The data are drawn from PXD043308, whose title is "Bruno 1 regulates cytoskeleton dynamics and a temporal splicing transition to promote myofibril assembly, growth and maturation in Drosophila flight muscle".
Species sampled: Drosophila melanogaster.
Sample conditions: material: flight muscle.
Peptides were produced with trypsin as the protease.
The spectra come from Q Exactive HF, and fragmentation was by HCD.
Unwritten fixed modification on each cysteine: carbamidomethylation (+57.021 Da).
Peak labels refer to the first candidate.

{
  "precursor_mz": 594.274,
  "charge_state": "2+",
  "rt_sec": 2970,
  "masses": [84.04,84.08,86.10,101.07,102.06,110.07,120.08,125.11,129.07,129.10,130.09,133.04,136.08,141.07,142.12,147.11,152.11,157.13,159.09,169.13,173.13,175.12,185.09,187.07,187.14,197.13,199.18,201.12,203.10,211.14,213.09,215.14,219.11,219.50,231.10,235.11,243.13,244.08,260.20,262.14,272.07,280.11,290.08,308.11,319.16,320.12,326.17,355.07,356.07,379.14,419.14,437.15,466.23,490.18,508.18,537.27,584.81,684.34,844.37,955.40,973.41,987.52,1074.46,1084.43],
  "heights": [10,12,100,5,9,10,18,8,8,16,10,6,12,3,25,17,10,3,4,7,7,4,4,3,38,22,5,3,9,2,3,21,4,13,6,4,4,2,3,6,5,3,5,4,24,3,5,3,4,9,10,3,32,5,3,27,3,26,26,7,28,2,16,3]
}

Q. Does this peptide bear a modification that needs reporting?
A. Nope.

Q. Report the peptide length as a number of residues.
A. 10 residues in total.

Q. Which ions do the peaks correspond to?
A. 84.04 is E-H2O immonium, 84.08 is K-NH3 immonium, 86.10 is L/I immonium, 102.06 is E immonium, 120.08 is F immonium, 129.10 is y1-H2O, 130.09 is y1-NH3, 133.04 is C(cam) immonium, 147.11 is y1, 187.14 is a2, 197.13 is b2-H2O, 203.10 is internal-TE-CO, 213.09 is internal-TE-H2O, 215.14 is b2, 219.11 is internal-FA, 231.10 is internal-TE, 262.14 is y2, 272.07 is internal-EC-H2O, 280.11 is internal-CF-CO, 290.08 is internal-EC, 308.11 is internal-CF, 319.16 is y3, 320.12 is internal-FGD, 326.17 is b3-H2O, 379.14 is internal-CFA, 419.14 is internal-ECF-H2O, 437.15 is internal-ECF, 466.23 is y4, 508.18 is internal-ECFA, 537.27 is y5, 684.34 is y6, 844.37 is y7, 955.40 is y8-H2O, 973.41 is y8, 1074.46 is y9

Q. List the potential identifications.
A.
1. LTECFAFGDK, firm, 99%

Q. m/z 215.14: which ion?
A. mz=215.14; ion=b2; description=the first 2 residues (LT), charge 1+

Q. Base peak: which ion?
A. That peak, m/z 86.10, is L/I immonium: the immonium ion of leucine or isoleucine.

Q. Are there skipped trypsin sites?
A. There are none.

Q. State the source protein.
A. Translationally-controlled tumor protein homolog (Tctp, Q9VGS2), residues 74 to 83 (other genes whose proteins hold it: 1).